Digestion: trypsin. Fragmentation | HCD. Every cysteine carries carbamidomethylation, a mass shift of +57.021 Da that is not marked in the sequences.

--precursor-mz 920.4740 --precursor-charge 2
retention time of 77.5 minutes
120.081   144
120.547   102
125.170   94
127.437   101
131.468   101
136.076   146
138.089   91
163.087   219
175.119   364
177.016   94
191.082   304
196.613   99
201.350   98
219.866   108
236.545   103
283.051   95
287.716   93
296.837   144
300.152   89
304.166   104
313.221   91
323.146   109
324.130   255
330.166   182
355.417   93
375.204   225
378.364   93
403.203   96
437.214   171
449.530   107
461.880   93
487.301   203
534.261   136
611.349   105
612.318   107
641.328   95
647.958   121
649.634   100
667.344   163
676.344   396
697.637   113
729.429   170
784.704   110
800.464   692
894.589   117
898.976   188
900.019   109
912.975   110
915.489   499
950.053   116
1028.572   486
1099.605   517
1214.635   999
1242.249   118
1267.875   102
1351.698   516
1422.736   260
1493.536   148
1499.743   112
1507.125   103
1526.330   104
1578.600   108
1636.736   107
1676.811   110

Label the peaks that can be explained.
175.12: y1 +R, 487.30: y4 +AQL, 729.43: y6 +LE, 800.46: y7 +A, 915.49: y8 +D, 1028.57: y9 +I, 1099.61: y10 +A, 1214.64: y11 +D, 1351.70: y12 +H, 1422.74: y13 +A, 191.08: b1 +(+43.01)-F, 304.17: b2 +L, 667.34: y12-H2O++, 163.09: a1, 323.15: int(NAH), 324.13: int(AHD), 437.21: int(HDAI), 120.08: F immonium

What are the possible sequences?
(+43.01)-FLNAHDAIDALEAQLR
Confidence: 0.99

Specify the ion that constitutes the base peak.
The peak at m/z 1214.635 is the ion y11, which here means the last 11 residues (DAIDALEAQLR), charge 1+.